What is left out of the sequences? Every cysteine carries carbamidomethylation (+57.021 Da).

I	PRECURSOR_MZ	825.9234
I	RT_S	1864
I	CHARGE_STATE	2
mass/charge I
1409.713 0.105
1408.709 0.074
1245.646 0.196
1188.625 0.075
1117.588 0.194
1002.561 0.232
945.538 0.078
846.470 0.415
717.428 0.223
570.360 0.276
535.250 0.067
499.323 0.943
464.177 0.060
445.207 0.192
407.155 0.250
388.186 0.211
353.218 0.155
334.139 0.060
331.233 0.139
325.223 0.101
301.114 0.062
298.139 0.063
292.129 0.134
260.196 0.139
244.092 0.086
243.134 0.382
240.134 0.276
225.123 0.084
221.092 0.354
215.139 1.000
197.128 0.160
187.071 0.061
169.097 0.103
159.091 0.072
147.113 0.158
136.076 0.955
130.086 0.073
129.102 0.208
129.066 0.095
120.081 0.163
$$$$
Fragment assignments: {"y1+ +K": 147.113, "y2+ +L": 260.196, "y3+ +A": 331.233, "y5+ +PA": 499.323, "y6+ +A": 570.360, "y7+ +F": 717.428, "y8+ +E": 846.470, "y9+ +V": 945.538, "y10+ +G": 1002.561, "y11+ +D": 1117.588, "y12+ +A": 1188.625, "y13+ +G": 1245.646, "y14+ +Y": 1408.709, "b2+ +EI": 243.134, "y1-H2O+": 129.102, "y1-NH3+": 130.086, "b2-H2O+": 225.123, "b3-H2O+": 388.186, "b4-H2O+": 445.207, "a2+": 215.139, "int GA": 129.066, "int AP": 169.097, "int AD": 187.071, "int YG": 221.092, "int APA": 240.134, "int GAD": 244.092, "int YGA": 292.129, "int GADG": 301.114, "int PAAL": 353.218, "int YGAD": 407.155, "F immonium": 120.081, "Y immonium": 136.076, "y14+ isotope": 1409.713}
Proposed sequence: EIYGADGVEFAPAALK
Posterior probability: 99%
Formula: C76H115N17O24 | Precursor error: +1.3 ppm | Share of listed intensity explained: 93% | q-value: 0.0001 | Species: Tepidanaerobacter acetatoxydans | Measured neutral mass: 1649.832 Da | Order not shown by the fragments: E1-I2, P12-A13

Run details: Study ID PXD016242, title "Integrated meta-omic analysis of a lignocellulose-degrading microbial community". Conditions of this sample: organism: SEM1b microbial consortium (Ruminiclostridium thermocellum, Coprothermobacter proteolyticus, Methanothermobacter thermautotrophicus and others); material: cells from culture; medium: spruce cellulose medium; time: 18 h. The digestion used trypsin. Fragmentation by HCD; spectra measured on Q Exactive.